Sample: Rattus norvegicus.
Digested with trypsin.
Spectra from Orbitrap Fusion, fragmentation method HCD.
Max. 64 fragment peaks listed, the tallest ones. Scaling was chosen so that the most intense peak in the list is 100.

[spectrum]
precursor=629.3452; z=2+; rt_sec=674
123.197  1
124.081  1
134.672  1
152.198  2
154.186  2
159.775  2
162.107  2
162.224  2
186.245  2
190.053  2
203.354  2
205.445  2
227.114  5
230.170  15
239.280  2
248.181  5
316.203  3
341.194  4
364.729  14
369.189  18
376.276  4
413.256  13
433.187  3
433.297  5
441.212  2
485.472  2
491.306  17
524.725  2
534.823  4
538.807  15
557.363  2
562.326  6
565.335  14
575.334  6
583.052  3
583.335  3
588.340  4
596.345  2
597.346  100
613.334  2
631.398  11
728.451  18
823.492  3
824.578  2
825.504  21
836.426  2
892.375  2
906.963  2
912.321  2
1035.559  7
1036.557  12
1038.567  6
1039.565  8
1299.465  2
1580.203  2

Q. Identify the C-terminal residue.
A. That is lysine (K).

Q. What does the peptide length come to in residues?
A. Residue count: 9.

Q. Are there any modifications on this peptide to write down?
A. Yes, it carries acetylation on the N-terminus, oxidation on M1 and a TMT 6/10/11-plex tag on K9.

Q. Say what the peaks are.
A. y1 (376.276) | y2 (433.297) | y4 (631.398) | y4^2+ (316.203) | y5 (728.451) | y5^2+ (364.729) | y6 (825.504) | y6^2+ (413.256) | y7^2+ (491.306) | y8^2+ (534.823) | b1 (190.053) | b3 (433.187) | b3-64 (369.189) | precursor-64^2+ (597.346) | int SRP (341.194) | whole tag (230.170)

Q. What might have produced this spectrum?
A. (ac)-M(ox)SRPPPTGK(tmt)
How sure: 99%

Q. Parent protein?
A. Rho-associated protein kinase 2 (Rock2, Q62868), residues 1 to 9.

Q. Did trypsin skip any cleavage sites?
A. No site was missed.